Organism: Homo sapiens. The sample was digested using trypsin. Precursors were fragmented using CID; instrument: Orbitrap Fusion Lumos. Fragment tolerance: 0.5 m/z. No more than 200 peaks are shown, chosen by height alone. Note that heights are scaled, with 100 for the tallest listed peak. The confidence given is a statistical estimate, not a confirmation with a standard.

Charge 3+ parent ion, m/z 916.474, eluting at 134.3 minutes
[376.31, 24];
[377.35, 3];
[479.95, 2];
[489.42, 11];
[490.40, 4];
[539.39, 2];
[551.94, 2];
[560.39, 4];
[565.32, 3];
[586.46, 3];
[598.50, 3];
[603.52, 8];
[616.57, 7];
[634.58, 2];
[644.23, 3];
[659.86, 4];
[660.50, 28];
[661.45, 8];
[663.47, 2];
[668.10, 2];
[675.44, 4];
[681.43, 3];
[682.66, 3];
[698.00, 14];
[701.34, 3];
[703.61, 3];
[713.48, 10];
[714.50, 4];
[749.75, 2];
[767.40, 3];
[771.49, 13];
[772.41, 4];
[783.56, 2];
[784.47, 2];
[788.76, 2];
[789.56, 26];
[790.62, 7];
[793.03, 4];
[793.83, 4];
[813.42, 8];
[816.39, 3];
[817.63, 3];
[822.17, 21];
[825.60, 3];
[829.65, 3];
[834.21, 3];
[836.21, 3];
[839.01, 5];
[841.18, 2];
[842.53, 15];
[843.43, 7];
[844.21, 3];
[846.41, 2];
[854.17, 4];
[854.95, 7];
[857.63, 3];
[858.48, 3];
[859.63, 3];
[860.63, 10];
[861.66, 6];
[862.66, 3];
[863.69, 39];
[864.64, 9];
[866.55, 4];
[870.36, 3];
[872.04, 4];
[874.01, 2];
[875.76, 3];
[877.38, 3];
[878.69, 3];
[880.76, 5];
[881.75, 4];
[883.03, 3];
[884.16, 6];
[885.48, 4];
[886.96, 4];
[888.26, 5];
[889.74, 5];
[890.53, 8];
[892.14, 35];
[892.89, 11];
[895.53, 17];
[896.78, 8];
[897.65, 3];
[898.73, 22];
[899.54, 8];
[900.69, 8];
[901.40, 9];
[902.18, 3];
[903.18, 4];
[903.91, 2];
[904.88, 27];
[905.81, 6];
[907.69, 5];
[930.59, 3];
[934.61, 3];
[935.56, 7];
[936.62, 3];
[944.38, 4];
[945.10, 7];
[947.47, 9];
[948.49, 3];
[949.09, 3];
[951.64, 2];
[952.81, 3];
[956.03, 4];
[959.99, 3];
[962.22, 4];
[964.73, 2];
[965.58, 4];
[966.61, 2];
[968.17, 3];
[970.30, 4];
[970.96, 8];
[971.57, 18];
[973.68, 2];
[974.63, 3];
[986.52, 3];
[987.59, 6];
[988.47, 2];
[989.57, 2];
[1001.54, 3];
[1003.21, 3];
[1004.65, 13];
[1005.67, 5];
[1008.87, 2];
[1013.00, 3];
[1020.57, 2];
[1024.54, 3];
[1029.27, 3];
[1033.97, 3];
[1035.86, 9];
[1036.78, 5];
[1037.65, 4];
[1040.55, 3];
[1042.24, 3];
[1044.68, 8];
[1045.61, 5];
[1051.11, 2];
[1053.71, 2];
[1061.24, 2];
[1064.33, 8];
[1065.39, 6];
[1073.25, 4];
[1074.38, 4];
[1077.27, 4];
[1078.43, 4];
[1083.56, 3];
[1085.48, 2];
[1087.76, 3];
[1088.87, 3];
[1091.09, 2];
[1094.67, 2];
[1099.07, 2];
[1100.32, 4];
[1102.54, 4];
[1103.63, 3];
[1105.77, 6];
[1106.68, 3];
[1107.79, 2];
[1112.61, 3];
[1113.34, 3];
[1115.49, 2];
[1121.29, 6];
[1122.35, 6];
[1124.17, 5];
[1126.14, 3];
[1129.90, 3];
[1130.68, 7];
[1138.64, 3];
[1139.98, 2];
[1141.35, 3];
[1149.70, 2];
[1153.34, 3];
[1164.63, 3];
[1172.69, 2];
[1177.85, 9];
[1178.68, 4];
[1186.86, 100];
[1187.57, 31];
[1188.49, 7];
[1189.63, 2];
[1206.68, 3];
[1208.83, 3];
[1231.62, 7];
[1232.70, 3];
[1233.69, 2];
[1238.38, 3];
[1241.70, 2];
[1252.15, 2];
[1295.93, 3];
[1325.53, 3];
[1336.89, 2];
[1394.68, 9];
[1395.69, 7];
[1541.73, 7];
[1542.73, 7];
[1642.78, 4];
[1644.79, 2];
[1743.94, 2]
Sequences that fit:
1. (tmt)-ALALDPYEEYFTTGSAEGNIK(tmt) | 0.99
Modifications: a TMT 6/10/11-plex tag on the N-terminus and a TMT 6/10/11-plex tag on K21 | Molecular formula: C119[13C]8H193N25[15N]2O40 | Measured neutral mass: 2746.400 Da | Order not fixed by the main ion series: A1-L4, P6-Y7
Assigned peaks:
1186.86	b20++
863.69	b13-H2O++
892.14	b14-H2O++
660.50	y4
789.56	y5
376.31	y1
822.17	b12++
842.53	y6-H2O
698.00	b10++
1004.65	y8
771.49	b11++ or y5-H2O
489.42	y2
860.63	y6
713.48	b5
947.47	y7
1177.85	b20-H2O++
1394.68	b10
901.40	b14++
1044.68	b17++
1064.33	b18-H2O++
603.52	y3
661.45	y4 iso1
790.62	y5 iso1
1542.73	b11 iso1
1231.62	b9
1541.73	b11
1395.69	b10 iso1
843.43	y6-H2O iso1
861.66	y6 iso1
1005.67	y8 iso1
714.50	b5 iso1
490.40	y2 iso1
1642.78	b12
377.35	y1 iso1
1206.68	y10
1232.70	b9 iso1
948.49	y7 iso1
598.50	b4
973.68	b7
1743.94	b13